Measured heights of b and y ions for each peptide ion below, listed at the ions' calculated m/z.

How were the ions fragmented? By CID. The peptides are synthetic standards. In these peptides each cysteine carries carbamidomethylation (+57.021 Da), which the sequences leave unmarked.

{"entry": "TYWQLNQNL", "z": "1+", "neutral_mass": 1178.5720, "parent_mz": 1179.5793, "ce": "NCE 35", "peaks": [[451.198, 4, "b3"], [488.246, 23, "y4"], [579.256, 13, "b4"], [601.330, 33, "y5"], [692.340, 68, "b5"], [729.389, 27, "y6"], [806.383, 39, "b6"], [915.468, 68, "y7"], [934.442, 100, "b7"], [1048.485, 67, "b8"], [1078.532, 2, "y8"]]}

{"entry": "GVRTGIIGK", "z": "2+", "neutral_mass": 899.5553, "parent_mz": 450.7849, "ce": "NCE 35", "peaks": [[147.113, 9, "y1"], [157.097, 1, "b2"], [204.134, 40, "y2"], [236.137, 1, "b5++"], [244.166, 1, "y5++"], [292.679, 1, "b6++"], [313.198, 8, "b3"], [317.218, 27, "y3"], [349.221, 1, "b7++"], [372.740, 3, "y7++"], [377.732, 2, "b8++"], [414.246, 3, "b4"], [422.274, 6, "y8++"], [430.302, 2, "y4"], [471.267, 2, "b5"], [487.324, 2, "y5"], [584.352, 53, "b6"], [588.372, 9, "y6"], [697.436, 100, "b7"], [744.473, 2, "y7"], [754.457, 44, "b8"], [843.541, 1, "y8"]]}

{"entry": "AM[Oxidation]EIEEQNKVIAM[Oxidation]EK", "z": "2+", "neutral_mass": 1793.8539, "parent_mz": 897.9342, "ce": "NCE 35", "peaks": [[276.155, 1, "y2"], [348.122, 9, "b3"], [417.741, 2, "y7++"], [423.191, 6, "y3"], [461.206, 2, "b4"], [474.763, 1, "y8++"], [494.228, 35, "y4"], [545.248, 2, "b9++"], [590.249, 3, "b5"], [603.313, 2, "y10++"], [607.312, 12, "y5"], [651.324, 2, "b11++"], [667.835, 10, "y11++"], [706.380, 10, "y6"], [719.292, 38, "b6"], [724.377, 24, "y12++"], [760.360, 10, "b13++"], [788.898, 12, "y13++"], [824.881, 7, "b14++"], [834.475, 100, "y7"], [862.416, 25, "y14++"], [948.518, 8, "y8"], [961.393, 4, "b8"], [1076.577, 9, "y9"], [1188.557, 16, "b10"], [1205.620, 19, "y10"], [1301.641, 40, "b11"], [1334.662, 14, "y11"], [1372.678, 8, "b12"], [1447.746, 9, "y12"], [1519.713, 5, "b13"], [1576.789, 2, "y13"]]}

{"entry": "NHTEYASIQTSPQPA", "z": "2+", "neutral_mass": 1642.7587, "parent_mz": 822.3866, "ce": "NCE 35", "peaks": [[252.109, 2, "b2"], [315.166, 1, "y3"], [353.157, 2, "b3"], [412.219, 61, "y4"], [458.712, 1, "b8++"], [482.199, 8, "b4"], [499.251, 26, "y5"], [522.741, 4, "b9++"], [573.265, 2, "b10++"], [600.299, 27, "y6"], [645.263, 15, "b5"], [665.307, 6, "b12++"], [716.300, 42, "b6"], [728.357, 68, "y7"], [729.336, 49, "b13++"], [765.365, 13, "y14++"], [777.863, 89, "b14++"], [803.332, 23, "b7"], [841.441, 12, "y8"], [916.416, 61, "b8"], [928.473, 33, "y9"], [999.511, 11, "y10"], [1044.474, 43, "b9"], [1145.522, 42, "b10"], [1162.574, 10, "y11"], [1232.554, 85, "b11"], [1291.616, 1, "y12"], [1329.607, 1, "b12"], [1457.666, 100, "b13"]]}

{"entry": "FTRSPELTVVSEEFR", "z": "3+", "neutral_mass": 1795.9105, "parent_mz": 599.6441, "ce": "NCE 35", "peaks": [[175.119, 1, "y1"], [203.116, 1, "b3++"], [226.119, 1, "y3++"], [249.123, 1, "b2"], [295.158, 1, "b5++"], [322.187, 10, "y2"], [334.156, 1, "y5++"], [359.680, 1, "b6++"], [383.690, 6, "y6++"], [405.224, 1, "b3"], [416.222, 4, "b7++"], [433.224, 8, "y7++"], [451.230, 15, "y3"], [466.745, 14, "b8++"], [483.748, 13, "y8++"], [492.257, 3, "b4"], [516.280, 91, "b9++"], [540.290, 2, "y9++"], [565.814, 87, "b10++"], [580.273, 31, "y4"], [589.309, 1, "b5"], [609.330, 6, "b11++"], [653.338, 1, "y11++"], [667.305, 69, "y5"], [673.851, 12, "b12++"], [718.352, 4, "b6"], [738.372, 19, "b13++"], [766.373, 100, "y6"], [774.904, 3, "y13++"], [811.907, 9, "b14++"], [825.428, 1, "y14++"], [831.436, 9, "b7"], [865.441, 7, "y7"], [932.484, 9, "b8"], [966.489, 2, "y8"], [1031.552, 9, "b9"], [1079.573, 1, "y9"], [1130.620, 2, "b10"]]}

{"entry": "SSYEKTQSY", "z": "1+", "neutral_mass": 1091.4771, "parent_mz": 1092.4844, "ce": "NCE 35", "peaks": [[338.135, 1, "b3"], [397.172, 2, "y3"], [467.177, 29, "b4"], [498.219, 3, "y4"], [595.272, 30, "b5"], [626.314, 30, "y5"], [696.320, 70, "b6"], [755.357, 20, "y6"], [824.378, 100, "b7"], [911.411, 76, "b8"], [918.420, 17, "y7"], [1005.452, 1, "y8"]]}

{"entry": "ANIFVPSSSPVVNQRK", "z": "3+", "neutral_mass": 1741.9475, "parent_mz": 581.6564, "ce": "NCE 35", "peaks": [[186.087, 7, "b2"], [216.140, 1, "y3++"], [273.161, 1, "y4++"], [299.171, 9, "b3"], [303.214, 1, "y2"], [372.230, 1, "y6++"], [431.272, 1, "y3"], [446.240, 5, "b4"], [464.272, 1, "y8++"], [545.308, 24, "b5"], [545.315, 24, "y4"], [551.304, 1, "y10++"], [599.831, 54, "y11++"], [642.361, 1, "b6"], [649.365, 34, "y12++"], [722.899, 100, "y13++"], [729.393, 1, "b7"], [779.441, 29, "y14++"], [798.928, 1, "b15++"], [816.425, 1, "b8"], [836.462, 1, "y15++"], [840.505, 1, "y7"], [903.457, 1, "b9"], [927.537, 1, "y8"], [1000.510, 1, "b10"], [1099.578, 1, "b11"]]}